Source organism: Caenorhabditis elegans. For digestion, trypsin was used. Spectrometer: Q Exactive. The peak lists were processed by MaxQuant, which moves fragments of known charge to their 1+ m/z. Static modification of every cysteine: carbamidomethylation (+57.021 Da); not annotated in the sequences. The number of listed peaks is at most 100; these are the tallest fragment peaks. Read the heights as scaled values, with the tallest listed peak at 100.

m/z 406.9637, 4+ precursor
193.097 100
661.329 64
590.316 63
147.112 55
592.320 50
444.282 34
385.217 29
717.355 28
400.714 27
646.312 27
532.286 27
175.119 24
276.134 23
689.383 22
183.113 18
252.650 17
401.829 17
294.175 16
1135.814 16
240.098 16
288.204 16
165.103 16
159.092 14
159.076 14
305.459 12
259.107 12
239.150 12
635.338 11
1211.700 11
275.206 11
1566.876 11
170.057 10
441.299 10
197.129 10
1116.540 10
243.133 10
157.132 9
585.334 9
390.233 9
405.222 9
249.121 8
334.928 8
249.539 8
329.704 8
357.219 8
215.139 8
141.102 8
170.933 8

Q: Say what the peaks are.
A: 147.11 is y1, 239.15 is b2-NH3, 275.21 is y2, 357.22 is a3, 385.22 is b3, 390.23 is y3, 400.71 is y7-NH3^2, 532.29 is b4, 590.32 is y5, 661.33 is b5, 689.38 is y6

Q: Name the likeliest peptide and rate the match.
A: VREFEFQVAEDKK (confident, 99%)

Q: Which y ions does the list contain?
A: y1, y2, y3, y5 and y6.